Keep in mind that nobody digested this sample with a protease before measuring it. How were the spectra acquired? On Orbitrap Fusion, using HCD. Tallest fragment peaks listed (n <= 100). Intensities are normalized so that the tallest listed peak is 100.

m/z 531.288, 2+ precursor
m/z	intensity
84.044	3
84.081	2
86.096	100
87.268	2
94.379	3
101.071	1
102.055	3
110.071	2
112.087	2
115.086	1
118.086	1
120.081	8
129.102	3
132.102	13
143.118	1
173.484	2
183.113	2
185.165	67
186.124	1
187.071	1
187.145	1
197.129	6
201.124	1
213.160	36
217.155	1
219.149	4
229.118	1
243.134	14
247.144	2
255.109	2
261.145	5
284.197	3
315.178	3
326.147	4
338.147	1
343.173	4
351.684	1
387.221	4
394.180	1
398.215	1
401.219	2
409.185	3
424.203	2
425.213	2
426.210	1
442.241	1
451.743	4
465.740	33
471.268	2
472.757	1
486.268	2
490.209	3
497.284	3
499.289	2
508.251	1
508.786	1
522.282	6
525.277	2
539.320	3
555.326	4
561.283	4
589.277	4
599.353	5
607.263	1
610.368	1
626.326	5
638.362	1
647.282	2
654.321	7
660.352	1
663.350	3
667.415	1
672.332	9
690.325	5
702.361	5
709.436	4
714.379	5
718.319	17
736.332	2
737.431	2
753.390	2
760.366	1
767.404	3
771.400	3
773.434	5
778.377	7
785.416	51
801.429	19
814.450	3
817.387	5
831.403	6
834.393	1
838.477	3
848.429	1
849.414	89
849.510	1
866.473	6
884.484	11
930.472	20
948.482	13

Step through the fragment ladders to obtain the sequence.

The neutral mass of the precursor (m/z 531.288, 2+) is 1060.561 Da.

y ladder, read from the C-terminal end, beginning with water plus a proton (19.018):
y1 132.102: +113.084 = L/I
y2 261.145: +129.043 = E
y 663.350: +402.205 = a stretch that the mass alone does not identify
y 778.377: +115.027 = D
y 849.414: +71.037 = A
y 948.482: +99.068 = V
Remainder from the last y ion to MH+: 113.09 = L/I

b ions in order from the N-terminus, measured from a proton (1.007):
b2 213.160: +212.153 = a gap, perhaps L/I + V
b3 284.197: +71.037 = A
b5 555.326: +271.129 = a gap, perhaps D + R
b6 702.361: +147.035 = M(+15.99)
b7 801.429: +99.068 = V
b8 930.472: +129.043 = E
Taking water and the last b ion from MH+ leaves 113.09 = L/I

Joining the ladders at b 555.326 and y 663.350: 156.10 = R

IVADRM[+15.9949]VEI is the matched peptide, and its calculated mass is 1060.559 Da. Telling L from I takes more than these masses.

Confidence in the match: 99%
Peak labels:
132.102  y1
261.145  y2
663.350  y5
778.377  y6
849.414  y7
425.213  y7++
948.482  y8
213.160  b2
284.197  b3
555.326  b5
702.361  b6
351.684  b6++
801.429  b7
401.219  b7++
930.472  b8
465.740  b8++
243.134  y2-H2O
599.353  y5-CH4SO
714.379  y6-CH4SO
760.366  y6-H2O
785.416  y7-CH4SO
831.403  y7-H2O
884.484  y8-CH4SO
638.362  b6-CH4SO
343.173  b6-NH3++
737.431  b7-CH4SO
866.473  b8-CH4SO
185.165  a2
773.434  a7
499.289  prec-CH4SO++
522.282  prec-H2O++
187.071  int. AD
201.124  int. VE-CO
229.118  int. VE
442.241  int. VADR
490.209  int. ADRM[+15.9949]
84.044  imm. E-H2O
86.096  imm. L/I
102.055  imm. E
112.087  imm. R-NH3
Probably co-isolated: FVM[+15.9949]KPPQVV [z=2] - y1 118.086, y2 217.155, b2 247.144, b3 394.180, y5 539.320, y6 667.415, y7 814.450